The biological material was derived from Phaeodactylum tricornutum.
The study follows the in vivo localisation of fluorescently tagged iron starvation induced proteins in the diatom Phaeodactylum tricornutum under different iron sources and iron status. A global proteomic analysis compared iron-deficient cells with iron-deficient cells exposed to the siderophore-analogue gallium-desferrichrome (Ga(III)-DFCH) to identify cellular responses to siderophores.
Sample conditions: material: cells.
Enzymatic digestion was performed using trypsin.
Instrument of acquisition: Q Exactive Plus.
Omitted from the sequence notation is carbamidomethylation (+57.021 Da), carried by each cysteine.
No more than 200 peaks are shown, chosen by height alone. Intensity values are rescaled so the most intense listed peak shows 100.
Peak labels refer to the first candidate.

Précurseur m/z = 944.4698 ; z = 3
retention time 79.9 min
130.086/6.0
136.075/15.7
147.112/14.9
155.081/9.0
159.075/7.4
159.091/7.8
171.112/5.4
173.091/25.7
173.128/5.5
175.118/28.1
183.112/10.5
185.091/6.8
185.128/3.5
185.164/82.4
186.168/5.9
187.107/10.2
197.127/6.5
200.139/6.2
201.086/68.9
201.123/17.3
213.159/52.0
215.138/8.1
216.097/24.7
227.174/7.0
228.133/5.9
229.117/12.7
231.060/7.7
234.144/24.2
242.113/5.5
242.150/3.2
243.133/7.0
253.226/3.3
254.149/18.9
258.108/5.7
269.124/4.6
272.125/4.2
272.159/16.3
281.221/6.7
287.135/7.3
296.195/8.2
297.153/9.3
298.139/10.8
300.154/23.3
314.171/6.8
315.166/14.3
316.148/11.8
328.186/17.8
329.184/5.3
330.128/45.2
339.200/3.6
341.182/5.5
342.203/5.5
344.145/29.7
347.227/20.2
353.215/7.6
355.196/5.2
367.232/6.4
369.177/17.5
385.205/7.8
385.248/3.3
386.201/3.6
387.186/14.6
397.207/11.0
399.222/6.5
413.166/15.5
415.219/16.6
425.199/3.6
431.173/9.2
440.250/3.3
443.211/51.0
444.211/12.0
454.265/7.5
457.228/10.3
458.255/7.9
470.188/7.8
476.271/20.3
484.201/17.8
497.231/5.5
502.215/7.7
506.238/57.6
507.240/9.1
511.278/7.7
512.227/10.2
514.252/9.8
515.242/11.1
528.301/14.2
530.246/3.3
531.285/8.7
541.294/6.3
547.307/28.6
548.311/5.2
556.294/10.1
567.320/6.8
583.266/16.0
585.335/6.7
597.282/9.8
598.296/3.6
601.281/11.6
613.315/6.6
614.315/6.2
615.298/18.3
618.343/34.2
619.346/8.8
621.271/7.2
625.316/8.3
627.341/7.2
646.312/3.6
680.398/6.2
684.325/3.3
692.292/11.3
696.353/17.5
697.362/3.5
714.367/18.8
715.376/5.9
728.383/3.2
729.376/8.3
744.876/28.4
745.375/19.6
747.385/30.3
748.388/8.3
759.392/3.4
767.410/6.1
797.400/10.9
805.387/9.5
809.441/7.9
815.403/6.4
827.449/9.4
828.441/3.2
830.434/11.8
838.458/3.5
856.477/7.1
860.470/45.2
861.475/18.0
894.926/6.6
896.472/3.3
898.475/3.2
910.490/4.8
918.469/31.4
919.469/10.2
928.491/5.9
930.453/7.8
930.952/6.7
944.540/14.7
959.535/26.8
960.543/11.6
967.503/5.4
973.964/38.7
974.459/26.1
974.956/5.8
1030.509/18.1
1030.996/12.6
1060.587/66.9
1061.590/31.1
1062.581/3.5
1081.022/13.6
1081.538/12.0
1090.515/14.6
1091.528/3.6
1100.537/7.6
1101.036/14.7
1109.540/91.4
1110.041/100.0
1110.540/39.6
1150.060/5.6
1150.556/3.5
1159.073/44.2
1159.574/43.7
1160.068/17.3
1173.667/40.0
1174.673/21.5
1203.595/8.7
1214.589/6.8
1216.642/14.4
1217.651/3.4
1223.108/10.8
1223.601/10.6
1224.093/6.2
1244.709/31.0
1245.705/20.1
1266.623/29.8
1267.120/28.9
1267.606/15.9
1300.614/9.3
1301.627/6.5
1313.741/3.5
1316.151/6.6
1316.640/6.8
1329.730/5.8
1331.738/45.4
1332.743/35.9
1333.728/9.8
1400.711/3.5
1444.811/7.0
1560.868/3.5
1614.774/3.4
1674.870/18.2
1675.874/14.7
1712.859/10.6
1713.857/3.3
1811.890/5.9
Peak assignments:
  175.118 y1+ +R
  506.238 y4+ +AME
  621.271 y5+ +D
  692.292 y6+ +A
  805.387 y7+ +I
  918.469 y8+ +L
  1090.515 y10+ +GD
  1203.595 y11+ +I
  744.876 y13++ +RE
  894.926 y16++ +NAD
  930.453 y17++ +A
  973.964 y18++ +S
  1030.509 y19++ +I
  1081.022 y20++ +T
  1109.540 y21++ +G
  1159.073 y22++ +V
  1223.108 y23++ +Q
  1266.623 y24++ +S
  1316.151 y25++ +V
  201.086 b2+ +AE
  300.154 b3+ +V
  387.186 b4+ +S
  515.242 b5+ +Q
  287.135 y2-NH3+
  1100.537 y21-H2O++
  1101.036 y21-NH3++
  1150.060 y22-H2O++
  1214.589 y23-NH3++
  369.177 b4-H2O+
  497.231 b5-H2O+
  597.282 b6-NH3+
  173.091 a2+
  272.159 a3+
  258.108 internal ADA
  297.153 internal VSQ-H2O
  298.139 internal EVS-H2O
  315.166 internal VSQ
  316.148 internal EVS
  342.203 internal DLI
  386.201 internal QVGT
  399.222 internal IGDL
  507.240 y4+ isotope
  745.375 y13++ isotope
  919.469 y8+ isotope
  930.952 y17++ isotope
  974.459 y18++ isotope
  974.956 y18++ 2nd isotope
  1091.528 y10+ isotope
  1110.041 y21++ isotope
  1110.540 y21++ 2nd isotope
  1150.556 y22-H2O++ isotope
  1159.574 y22++ isotope
  1160.068 y22++ 2nd isotope
  1223.601 y23++ isotope
  1224.093 y23++ 2nd isotope
  1267.120 y24++ isotope
Putative IDs:
- AEVSQVGTISANADREIGDLIADAMER (0.99)
PTMs: none; Molecular formula: C116H195N35O45S; Calculated monoisotopic mass: 2830.3767 Da; Precursor mass error: +3.8 ppm; Backbone bonds with an ion: 19 of 26; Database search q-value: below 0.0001; Measured neutral mass: 2830.388 Da